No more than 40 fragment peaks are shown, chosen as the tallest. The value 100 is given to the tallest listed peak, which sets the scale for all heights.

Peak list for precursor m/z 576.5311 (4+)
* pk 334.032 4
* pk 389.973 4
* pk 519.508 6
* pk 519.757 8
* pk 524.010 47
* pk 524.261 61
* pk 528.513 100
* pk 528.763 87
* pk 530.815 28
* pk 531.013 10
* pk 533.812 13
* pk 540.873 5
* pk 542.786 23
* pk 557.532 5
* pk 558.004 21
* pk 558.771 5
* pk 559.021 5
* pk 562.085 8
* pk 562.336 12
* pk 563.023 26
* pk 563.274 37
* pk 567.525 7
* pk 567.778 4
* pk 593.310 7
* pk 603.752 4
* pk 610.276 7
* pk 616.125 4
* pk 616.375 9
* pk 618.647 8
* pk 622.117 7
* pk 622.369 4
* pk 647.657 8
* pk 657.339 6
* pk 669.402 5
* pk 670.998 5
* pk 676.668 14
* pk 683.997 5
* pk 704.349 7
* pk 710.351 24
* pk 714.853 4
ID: SSTSSPKAEDGATPSPSNETPKK
Estimated probability: 90%
Formula: C94H155N27O40
Theoretical neutral mass: 2302.0925 Da
Error: +1.2 ppm
Cleavages seen: 8 of 22
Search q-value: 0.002
Protein match: Myristoylated alanine-rich C-kinase substrate (MARCKS, P29966)
Protein positions: 131-153
Taxon: Homo sapiens
Residues the ladder does not order: P6-E9, G11-A12, P14-K23
Peaks accounted for:
ion	m/z
y21^3	710.35
y10^2	542.79
y20^3	676.67
y18^3	618.65
y19^3	647.66
y11^2	593.31
b13^2	610.28
y13^2	657.34
y14^2	714.85

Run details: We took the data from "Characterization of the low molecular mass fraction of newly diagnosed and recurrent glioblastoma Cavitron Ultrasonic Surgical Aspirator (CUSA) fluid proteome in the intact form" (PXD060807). The sample was obtained from Homo sapiens. No enzymatic digestion preceded the measurement of these peptides. Analysis was carried out on LTQ Orbitrap Elite.